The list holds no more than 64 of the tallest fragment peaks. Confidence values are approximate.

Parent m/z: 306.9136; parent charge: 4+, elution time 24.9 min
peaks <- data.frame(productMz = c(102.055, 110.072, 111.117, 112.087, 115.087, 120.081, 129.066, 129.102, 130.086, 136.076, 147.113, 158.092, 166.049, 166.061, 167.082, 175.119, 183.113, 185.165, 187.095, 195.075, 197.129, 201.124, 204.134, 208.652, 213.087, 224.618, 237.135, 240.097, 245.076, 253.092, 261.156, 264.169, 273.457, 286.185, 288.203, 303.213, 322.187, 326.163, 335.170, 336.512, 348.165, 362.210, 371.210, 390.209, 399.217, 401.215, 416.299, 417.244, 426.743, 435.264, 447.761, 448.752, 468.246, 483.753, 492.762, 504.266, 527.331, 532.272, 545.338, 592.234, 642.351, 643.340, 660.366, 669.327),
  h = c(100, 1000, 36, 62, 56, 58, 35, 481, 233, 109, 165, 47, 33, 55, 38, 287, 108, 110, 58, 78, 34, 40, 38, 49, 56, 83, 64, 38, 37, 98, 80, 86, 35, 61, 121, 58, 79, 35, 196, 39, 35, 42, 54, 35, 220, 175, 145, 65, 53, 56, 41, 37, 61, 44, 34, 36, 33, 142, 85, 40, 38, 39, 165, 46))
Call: AQEVHDELRK - high
Theoretical neutral mass: 1223.6258 Da; Explained intensity: 54%; Bonds covered: 7 of 9; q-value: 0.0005; From protein: Triosephosphate isomerase, cytosolic (CTIMC, P48491); Protein's organism: Arabidopsis thaliana; Neutral mass: 1223.625 Da; Order taken from the database: A1-E3
Marked peaks:
110.072 → immonium H
129.102 → y1-H2O+
130.086 → y1-NH3+
399.217 → y6++
147.113 → y1+
660.366 → y5+
416.299 → y3+
102.055 → immonium E
253.092 → HD internal
264.169 → y4-H2O++
545.338 → y4+
237.135 → VH internal
112.087 → immonium R-NH3
286.185 → y2-NH3+
303.213 → y2+
208.652 → y3++
643.340 → y5-NH3+
642.351 → y5-H2O+
245.076 → DE internal
448.752 → y7++
504.266 → y8-H2O++
390.209 → y6-H2O++
527.331 → y4-H2O+

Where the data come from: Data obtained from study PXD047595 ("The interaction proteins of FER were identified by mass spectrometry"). Species of origin: Arabidopsis thaliana. Immunoprecipitation-mass spectrometry was used to identify proteins interacting with the receptor-like kinase FERONIA in Arabidopsis, using FER-GFP transgenic plants. A control pull-down was compared with FER-GFP pull-downs at 0 h and 6 h. Peptides were produced with trypsin as the protease. Data were collected with HCD fragmentation on Q Exactive Plus.